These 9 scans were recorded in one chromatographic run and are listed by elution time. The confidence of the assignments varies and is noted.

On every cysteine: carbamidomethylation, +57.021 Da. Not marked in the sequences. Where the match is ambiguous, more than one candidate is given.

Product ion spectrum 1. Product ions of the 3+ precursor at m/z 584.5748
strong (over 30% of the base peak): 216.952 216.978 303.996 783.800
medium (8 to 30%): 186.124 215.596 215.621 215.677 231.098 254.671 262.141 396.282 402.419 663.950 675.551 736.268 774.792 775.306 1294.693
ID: GKEEEEADKDDDEDK
Certainty: 60%
Could also be: other (40%)
Fragment assignments:
783.800,y13^2
186.124,b2
262.141,y2
736.268,y6
774.792,y13-18^2

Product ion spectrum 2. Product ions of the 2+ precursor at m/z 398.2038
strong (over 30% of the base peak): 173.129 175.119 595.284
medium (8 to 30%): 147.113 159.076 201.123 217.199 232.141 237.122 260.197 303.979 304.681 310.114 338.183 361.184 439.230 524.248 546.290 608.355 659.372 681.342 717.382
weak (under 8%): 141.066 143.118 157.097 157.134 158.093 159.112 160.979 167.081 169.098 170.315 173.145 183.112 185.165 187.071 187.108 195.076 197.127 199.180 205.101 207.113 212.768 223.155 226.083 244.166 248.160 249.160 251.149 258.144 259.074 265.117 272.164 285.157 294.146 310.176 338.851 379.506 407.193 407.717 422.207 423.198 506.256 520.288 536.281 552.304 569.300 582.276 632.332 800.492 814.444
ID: SLAYEGR
Certainty: 95%
Intensity explained: 45%
Order taken from the database: S1-L2
Fragment assignments:
595.284,y5
173.129,a2
175.119,y1
201.123,b2
524.248,y4
232.141,y2
361.184,y3
159.076,internal EG-28
244.166,a3
187.071,internal EG
272.164,b3
183.112,b2-18
158.093,y1-17

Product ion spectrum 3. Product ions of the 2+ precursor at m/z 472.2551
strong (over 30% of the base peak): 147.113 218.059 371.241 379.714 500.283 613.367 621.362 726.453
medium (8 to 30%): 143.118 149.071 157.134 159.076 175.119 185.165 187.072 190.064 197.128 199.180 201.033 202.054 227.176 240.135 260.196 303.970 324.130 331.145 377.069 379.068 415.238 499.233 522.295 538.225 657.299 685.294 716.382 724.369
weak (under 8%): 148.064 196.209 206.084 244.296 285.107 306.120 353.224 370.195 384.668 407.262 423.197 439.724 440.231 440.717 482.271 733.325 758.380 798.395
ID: GCILEPVR
Certainty: 99%
Intensity explained: 38%
Organism: Bos taurus
Order taken from the database: G1-C2, P6-V7
Fragment assignments:
613.367,y5
218.059,b2
726.453,y6
371.241,y3
500.283,y4
175.119,y1
331.145,b3
190.064,a2
482.271,y4-18

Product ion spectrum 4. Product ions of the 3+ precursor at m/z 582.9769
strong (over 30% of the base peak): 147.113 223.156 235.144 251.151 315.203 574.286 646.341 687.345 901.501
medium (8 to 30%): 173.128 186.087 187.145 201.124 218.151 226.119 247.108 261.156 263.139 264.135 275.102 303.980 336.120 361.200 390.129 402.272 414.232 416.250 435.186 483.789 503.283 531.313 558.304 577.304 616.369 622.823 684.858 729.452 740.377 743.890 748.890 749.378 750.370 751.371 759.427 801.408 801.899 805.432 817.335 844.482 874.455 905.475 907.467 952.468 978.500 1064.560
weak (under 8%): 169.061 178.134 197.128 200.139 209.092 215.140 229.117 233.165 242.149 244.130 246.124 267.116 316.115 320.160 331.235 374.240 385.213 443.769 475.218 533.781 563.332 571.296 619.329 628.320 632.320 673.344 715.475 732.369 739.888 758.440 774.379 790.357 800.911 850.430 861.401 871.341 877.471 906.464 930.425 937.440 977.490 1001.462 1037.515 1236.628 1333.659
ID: IM[Oxidation]TLEEGDIILTGTPK
Certainty: 75%
Could also be: other (25%)
Fragment assignments:
147.113,y1
616.369,y6
503.283,y5
577.304,prec-17^3
729.452,y7
684.858,y13-17^2
790.357,b7
628.320,y12-17^2
197.128,b2-64
385.213,y4-17
Likely interfering peptide: QYDIDEAIAK (2+, m/z 583.29): y2 218.151, y3 331.235, y4 402.272, y5 531.313, y6 646.341, y7 759.427, y8 874.455, y9 1037.515

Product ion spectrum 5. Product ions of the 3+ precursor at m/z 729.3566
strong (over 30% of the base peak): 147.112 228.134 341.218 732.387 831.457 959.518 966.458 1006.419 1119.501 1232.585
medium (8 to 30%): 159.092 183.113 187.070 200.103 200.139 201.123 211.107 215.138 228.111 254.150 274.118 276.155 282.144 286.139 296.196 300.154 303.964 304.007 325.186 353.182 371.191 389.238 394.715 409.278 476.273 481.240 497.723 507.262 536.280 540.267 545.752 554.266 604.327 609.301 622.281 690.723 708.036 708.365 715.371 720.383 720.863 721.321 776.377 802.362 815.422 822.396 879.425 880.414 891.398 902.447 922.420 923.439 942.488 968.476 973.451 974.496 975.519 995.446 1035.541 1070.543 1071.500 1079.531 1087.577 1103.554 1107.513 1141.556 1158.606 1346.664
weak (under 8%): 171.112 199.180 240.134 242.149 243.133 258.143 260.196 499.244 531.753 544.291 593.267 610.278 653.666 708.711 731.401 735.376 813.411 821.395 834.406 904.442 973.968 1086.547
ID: WSPTHEQQLISGSLDNM[Oxidation]VK
Certainty: 99%
Intensity explained: 18%
Organism: Bos taurus
Order taken from the database: W1-S2, P3-Q8, N16-V18
Fragment assignments:
966.458,y9
147.112,y1
159.092,immonium W
1107.513,b9
822.396,y7
879.425,y8
554.266,b9^2
622.281,y5
1079.531,y10
497.723,b8^2
815.422,y8-64
540.267,y10^2
274.118,b2
545.752,b9-17^2
1346.664,b12-18
507.262,y4
735.376,y6
531.753,y10-17^2

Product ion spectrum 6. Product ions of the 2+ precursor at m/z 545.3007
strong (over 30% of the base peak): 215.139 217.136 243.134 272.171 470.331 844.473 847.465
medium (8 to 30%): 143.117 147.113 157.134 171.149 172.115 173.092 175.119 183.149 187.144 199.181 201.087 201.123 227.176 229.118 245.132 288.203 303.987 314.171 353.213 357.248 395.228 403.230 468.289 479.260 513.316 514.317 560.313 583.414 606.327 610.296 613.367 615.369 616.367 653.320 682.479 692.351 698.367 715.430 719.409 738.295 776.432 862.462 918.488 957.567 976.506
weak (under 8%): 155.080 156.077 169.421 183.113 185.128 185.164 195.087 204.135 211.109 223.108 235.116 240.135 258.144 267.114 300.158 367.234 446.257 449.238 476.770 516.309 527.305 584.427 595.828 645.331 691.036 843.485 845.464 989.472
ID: LEAYILDPR
Certainty: 99%
Intensity explained: 25%
Organism: Bos taurus
Order taken from the database: I5-D7
Fragment assignments:
272.171,y2
215.139,a2
243.134,b2
847.465,y7
175.119,y1
976.506,y8
314.171,b3
613.367,y5
776.432,y6

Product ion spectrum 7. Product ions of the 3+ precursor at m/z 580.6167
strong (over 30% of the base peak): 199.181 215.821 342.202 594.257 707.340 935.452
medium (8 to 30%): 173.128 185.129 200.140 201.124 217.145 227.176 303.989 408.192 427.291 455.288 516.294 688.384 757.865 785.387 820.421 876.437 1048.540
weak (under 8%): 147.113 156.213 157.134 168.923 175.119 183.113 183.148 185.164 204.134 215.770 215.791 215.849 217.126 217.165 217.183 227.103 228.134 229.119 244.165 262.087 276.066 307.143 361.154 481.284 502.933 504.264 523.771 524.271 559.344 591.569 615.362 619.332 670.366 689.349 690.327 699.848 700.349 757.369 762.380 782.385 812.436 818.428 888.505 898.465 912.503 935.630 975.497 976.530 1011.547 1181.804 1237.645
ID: NLDCPELISEFM[Oxidation]KK
Certainty: 90%
Intensity explained: 8%
Order taken from the database: N1-L2, D3-C4, P5-E6, S9-K13
Fragment assignments:
200.140,a2
785.387,y6
147.113,y1
619.332,y10^2
228.134,b2
898.465,y7
1011.547,y8
1237.645,y10
690.327,y11-18^2
Likely interfering peptide: ILDILGETCK (2+, m/z 581.31): b2 227.176, y2 307.143, b3 342.202, y3 408.192, b4 455.288, y5 594.257, y6 707.340, y7 820.421, y8 935.452, y9 1048.540

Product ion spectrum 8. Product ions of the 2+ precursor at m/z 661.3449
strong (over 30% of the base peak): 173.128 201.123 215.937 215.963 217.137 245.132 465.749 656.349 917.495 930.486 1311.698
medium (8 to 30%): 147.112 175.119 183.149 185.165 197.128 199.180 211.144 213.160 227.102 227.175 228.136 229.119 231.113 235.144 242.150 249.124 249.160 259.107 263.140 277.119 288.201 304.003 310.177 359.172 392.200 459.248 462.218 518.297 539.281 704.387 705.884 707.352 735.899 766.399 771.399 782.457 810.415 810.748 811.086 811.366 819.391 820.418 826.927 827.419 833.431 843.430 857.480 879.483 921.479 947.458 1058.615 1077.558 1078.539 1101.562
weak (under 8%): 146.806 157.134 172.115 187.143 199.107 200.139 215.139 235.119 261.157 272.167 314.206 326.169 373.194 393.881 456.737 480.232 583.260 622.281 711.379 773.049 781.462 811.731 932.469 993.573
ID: MLFPESELSIR
Certainty: 99%
Intensity explained: 28%
Organism: Bos taurus
Order taken from the database: M1-L2, S6-L8
Fragment assignments:
930.486,y8
245.132,b2
217.137,a2
465.749,y8^2
704.387,y6
539.281,y9^2
1077.558,y9
175.119,y1
833.431,y7
947.458,b8
392.200,b3
288.201,y2
314.206,internal LSI
456.737,y8-18^2

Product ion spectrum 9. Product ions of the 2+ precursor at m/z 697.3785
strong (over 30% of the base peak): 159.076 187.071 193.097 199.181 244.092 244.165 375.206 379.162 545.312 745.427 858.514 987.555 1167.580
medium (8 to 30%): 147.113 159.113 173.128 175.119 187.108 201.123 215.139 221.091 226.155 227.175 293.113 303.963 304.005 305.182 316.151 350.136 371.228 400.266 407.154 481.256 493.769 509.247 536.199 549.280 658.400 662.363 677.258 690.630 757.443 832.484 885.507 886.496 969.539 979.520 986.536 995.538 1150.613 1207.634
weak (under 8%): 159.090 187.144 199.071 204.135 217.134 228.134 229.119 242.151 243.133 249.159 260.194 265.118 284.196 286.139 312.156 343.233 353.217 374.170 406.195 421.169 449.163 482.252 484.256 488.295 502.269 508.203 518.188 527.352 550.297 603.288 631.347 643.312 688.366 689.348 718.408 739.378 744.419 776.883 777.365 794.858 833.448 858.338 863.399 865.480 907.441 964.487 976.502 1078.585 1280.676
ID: ILGDYGLICITR
Certainty: 90%
Intensity explained: 10%
Organism: Bos taurus
Order taken from the database: Y5-L7, C9-T11
Fragment assignments:
1167.580,y10
199.181,a2
227.175,b2
662.363,y5
995.538,y8
549.280,y4
175.119,y1
757.443,y6-18
1280.676,y11
688.366,prec-18^2
284.196,b3

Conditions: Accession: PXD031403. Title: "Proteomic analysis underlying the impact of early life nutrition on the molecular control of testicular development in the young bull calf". Organism: Bos taurus. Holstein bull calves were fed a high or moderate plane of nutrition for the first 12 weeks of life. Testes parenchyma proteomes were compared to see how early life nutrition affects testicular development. The sample: material: testes parenchyma. The peptides come from proteins digested with trypsin. For these measurements the instrument was Q Exactive and fragmentation was done by HCD.